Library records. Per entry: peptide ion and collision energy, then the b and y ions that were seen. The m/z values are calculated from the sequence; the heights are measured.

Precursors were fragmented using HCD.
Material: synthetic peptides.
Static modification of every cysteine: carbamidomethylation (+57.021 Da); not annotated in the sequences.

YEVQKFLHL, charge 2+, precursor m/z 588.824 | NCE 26
132.102	60	y1
269.161	380	y2
293.113	999	b2
382.245	70	y3
392.182	160	b3
442.771	500	y7(2+)
507.293	240	y8(2+)
523.277	589	b8(2+)
529.313	200	y4
657.408	290	y5
785.467	380	y6
795.404	110	b6
884.535	659	y7
908.488	230	b7

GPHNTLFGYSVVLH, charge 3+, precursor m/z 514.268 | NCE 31
156.077	859	y1
234.152	20	y4(2+)
254.119	40	b5(2+)
269.161	629	y2
277.668	50	y5(2+)
292.140	40	b3
310.661	90	b6(2+)
359.200	110	y6(2+)
368.229	509	y3
406.183	60	b4
461.245	60	y8(2+)
467.298	340	y4
507.231	170	b5
554.330	999	y5
620.315	460	b6
717.393	250	y6
767.383	150	b7
774.414	679	y7
824.405	350	b8
921.483	220	y8
987.468	60	b9

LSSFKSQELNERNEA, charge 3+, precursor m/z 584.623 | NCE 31
201.123	320	b2
288.155	10	b3
333.140	20	y3
366.667	10	y6(2+)
423.209	20	y7(2+)
435.224	10	b4
454.230	50	b8(2+)
489.242	130	y4
618.284	160	y5
659.323	180	y11(2+)
710.365	20	b12(2+)
732.327	609	y6
732.857	190	y12(2+)
767.386	150	b13(2+)
776.374	799	y13(2+)
778.409	40	b7
819.890	999	y14(2+)
831.908	60	b14(2+)
845.411	190	y7
907.452	220	b8
974.454	80	y8
1020.536	20	b9
1102.512	60	y9
1189.544	200	y10
1317.639	20	y11